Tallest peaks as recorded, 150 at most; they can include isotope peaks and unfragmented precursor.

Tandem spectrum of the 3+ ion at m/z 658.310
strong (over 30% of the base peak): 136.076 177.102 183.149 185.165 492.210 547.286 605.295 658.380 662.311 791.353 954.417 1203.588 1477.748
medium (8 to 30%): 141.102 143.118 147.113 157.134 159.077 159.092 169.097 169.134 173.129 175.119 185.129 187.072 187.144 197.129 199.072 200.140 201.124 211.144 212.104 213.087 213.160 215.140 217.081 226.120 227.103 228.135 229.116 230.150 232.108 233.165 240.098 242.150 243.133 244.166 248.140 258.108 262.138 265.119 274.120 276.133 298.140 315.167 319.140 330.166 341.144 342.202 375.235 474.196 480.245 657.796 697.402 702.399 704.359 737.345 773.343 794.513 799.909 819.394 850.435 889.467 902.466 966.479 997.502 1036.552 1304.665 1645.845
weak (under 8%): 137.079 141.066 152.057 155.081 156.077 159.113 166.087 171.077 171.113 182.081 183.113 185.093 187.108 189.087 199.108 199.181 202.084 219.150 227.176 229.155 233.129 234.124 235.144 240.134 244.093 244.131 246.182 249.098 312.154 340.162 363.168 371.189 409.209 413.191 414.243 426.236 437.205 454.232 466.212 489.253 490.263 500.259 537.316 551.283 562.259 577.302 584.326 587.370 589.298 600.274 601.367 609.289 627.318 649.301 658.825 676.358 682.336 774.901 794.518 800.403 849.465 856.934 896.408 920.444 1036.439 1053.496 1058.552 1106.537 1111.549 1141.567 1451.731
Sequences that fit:
- [Carbamidomethyl]-FASEIVDTVYEDGDSIR, 75%
Measured neutral mass: 1971.908 Da
Annotation: imm(Y) = 136.076 | y8 = 954.417 | a1 = 177.102 | y6 = 662.311 | b5 = 605.295 | b4 = 492.210 | y7 = 791.353 | y5 = 547.286 | y1 = 175.119 | b4-H2O = 474.196 | y3 = 375.235 | a2 = 248.140 | b2 = 276.133 | b6 = 704.359 | b7 = 819.394 | int SEI = 330.166 | int EIV = 342.202 | y7-H2O = 773.343 | imm(Y) 13C = 137.079 | a5 = 577.302 | int SEI-H2O = 312.154 | b8 = 920.444 | y9 = 1053.496 | b3 = 363.168 | y4 = 490.263

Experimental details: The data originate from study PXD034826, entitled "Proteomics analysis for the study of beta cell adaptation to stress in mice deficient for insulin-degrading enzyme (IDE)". The analysed material came from Mus musculus. Experimental condition: strain: NOD; material: pancreatic islets. Proteins were proteolysed with trypsin. The instrument was timsTOF. Fragments with a clear isotope pattern were recalculated as singly charged ions.